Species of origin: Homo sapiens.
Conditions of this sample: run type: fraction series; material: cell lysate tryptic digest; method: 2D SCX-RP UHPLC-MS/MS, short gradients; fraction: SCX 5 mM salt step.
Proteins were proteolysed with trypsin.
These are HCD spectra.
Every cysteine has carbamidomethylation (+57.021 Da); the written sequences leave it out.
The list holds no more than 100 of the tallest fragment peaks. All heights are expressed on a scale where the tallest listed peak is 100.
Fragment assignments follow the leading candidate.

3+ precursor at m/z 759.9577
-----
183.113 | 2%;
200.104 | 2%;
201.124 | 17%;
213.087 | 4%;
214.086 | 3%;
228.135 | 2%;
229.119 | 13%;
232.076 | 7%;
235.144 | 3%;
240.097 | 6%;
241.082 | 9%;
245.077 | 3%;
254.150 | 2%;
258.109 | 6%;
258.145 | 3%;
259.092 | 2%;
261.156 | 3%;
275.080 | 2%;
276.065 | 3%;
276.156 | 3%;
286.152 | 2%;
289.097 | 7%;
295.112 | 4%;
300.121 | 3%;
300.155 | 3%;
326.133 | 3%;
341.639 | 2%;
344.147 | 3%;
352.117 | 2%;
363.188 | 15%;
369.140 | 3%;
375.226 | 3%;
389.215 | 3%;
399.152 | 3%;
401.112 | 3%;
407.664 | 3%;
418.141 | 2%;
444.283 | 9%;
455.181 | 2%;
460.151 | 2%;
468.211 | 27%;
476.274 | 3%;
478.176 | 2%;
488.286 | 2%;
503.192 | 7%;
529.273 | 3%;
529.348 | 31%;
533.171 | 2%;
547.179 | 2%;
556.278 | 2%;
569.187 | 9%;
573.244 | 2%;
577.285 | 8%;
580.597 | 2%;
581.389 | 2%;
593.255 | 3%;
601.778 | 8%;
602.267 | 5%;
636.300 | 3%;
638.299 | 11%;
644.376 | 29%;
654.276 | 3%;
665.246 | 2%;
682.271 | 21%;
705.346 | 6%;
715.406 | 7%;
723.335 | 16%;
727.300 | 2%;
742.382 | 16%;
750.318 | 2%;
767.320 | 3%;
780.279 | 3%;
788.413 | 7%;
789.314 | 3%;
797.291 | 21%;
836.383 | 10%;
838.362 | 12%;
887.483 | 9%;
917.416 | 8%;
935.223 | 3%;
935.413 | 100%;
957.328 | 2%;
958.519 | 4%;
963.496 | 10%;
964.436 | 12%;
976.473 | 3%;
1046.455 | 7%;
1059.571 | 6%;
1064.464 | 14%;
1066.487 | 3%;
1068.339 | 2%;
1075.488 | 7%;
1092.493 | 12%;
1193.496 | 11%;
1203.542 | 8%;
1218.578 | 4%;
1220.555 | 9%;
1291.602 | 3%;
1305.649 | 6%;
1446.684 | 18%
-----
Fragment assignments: {"258.145": "y2-H2O", "276.156": "y2", "295.112": "b2", "300.121": "PDS internal", "363.188": "y3", "418.141": "CQE internal", "460.151": "PDSC internal", "468.211": "y8(2+)", "476.274": "y4", "503.192": "CNLD internal", "533.171": "DCQE internal", "547.179": "CQEE internal", "569.187": "b4", "636.300": "y5", "654.276": "a5", "665.246": "b5-NH3", "682.271": "b5", "723.335": "y6", "780.279": "b6-NH3", "797.291": "b6", "838.362": "y7", "917.416": "y8-H2O", "935.413": "y8", "957.328": "b7", "1046.455": "y9-H2O", "1064.464": "y9", "1193.496": "y10"}
Possible sequences:
#1 FM(+15.99)CNLDCQEEPDSCISEK (confidence 0.90)
PTMs: oxidation on M2; Molecular formula: C90H140N24O37S4; Monoisotopic mass: 2276.8694 Da; Intensity explained: 42%; Cleavages seen: 14 of 17; Measured neutral mass: 2276.851 Da; Order taken from the database: F1-M2, C3-N4, E17-K18